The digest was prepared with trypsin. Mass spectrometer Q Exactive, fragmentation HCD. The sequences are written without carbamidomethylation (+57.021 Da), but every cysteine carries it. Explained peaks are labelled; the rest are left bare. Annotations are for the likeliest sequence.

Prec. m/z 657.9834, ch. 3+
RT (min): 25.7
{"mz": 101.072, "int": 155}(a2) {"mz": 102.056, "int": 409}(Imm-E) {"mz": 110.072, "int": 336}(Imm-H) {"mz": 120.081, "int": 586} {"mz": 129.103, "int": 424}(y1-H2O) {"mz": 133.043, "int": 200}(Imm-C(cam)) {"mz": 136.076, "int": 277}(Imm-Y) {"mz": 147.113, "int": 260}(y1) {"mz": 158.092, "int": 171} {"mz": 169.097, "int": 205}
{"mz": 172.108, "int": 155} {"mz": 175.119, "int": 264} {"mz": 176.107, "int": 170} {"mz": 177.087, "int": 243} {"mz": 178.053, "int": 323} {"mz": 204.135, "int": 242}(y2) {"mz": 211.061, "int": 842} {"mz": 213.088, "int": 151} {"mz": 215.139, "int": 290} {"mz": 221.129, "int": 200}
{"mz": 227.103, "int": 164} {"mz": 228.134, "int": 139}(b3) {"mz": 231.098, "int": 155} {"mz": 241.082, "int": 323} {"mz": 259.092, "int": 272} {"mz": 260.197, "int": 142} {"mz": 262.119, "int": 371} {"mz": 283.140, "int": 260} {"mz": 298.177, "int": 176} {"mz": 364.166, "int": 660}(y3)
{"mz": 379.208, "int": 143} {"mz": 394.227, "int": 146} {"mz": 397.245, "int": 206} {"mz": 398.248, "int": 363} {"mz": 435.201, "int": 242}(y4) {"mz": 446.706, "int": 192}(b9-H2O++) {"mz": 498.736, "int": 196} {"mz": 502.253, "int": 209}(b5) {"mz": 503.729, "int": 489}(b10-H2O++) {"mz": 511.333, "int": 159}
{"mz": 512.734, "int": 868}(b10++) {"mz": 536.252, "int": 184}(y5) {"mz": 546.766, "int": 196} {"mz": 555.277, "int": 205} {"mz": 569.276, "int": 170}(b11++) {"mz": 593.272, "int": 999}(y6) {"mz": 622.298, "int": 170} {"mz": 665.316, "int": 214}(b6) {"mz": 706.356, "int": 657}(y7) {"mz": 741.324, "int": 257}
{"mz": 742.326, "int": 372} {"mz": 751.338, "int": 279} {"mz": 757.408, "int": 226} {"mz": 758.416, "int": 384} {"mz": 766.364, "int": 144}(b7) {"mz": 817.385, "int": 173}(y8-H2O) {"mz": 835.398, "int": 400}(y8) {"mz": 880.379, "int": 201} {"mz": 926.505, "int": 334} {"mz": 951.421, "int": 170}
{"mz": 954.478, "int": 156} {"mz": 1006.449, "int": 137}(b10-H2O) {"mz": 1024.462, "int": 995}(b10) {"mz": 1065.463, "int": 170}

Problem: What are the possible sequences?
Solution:
1. AGVHHYTGSNIELGTACGK [near certain]
Probably mixed in: FTNAEESSICR [z=2] - y1 175.119, y5 622.298, y6 751.338, y7 880.379, y8 951.421, y9 1065.463